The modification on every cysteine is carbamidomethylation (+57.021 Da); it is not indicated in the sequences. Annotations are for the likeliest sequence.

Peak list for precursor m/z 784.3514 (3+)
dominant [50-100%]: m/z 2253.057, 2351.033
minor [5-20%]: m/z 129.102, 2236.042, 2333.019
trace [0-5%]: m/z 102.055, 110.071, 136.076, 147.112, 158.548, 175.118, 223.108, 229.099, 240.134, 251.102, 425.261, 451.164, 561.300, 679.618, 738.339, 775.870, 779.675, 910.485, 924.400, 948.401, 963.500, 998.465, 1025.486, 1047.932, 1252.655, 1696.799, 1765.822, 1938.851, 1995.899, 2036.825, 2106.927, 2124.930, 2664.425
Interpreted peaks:
* 175.118 = y(1) +R
* 425.261 = y(3) +HL
* 1252.655 = y(10)
* 1696.799 = y(14)
* 561.300 = y(9)-NH3++
* 775.870 = y(13)-NH3++
* 1765.822 = y(15)-H3PO4
* 1995.899 = y(17)-H3PO4
* 998.465 = y(17)-H3PO4++
* 2124.930 = y(18)-H3PO4
* 240.134 = b(2)-H2O
* 2351.033 = precursor
* 102.055 = E immonium
* 110.071 = H immonium
Peptide: KETES(+79.97)EAEDNLDDLEKHLR (0.45) / KET(+79.97)ESEAEDNLDDLEKHLR (0.40) / other (0.15)
Too few site-determining ions to place the modification firmly.
Protein's organism: Homo sapiens
Precursor neutral mass: 2350.032 Da

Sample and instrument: The sample analysed here came from Homo sapiens. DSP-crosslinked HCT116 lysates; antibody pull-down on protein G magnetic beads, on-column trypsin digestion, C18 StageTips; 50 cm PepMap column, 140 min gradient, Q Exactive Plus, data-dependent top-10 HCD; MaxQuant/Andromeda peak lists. The sample: strain: HCT116; material: cells; treatment: DSP crosslinking; extract: immunoprecipitation, on-bead tryptic digest. Cleavage enzyme: trypsin. MS/MS acquired on Q Exactive Plus. Where isotope peaks gave a fragment's charge, it was converted to its singly charged m/z.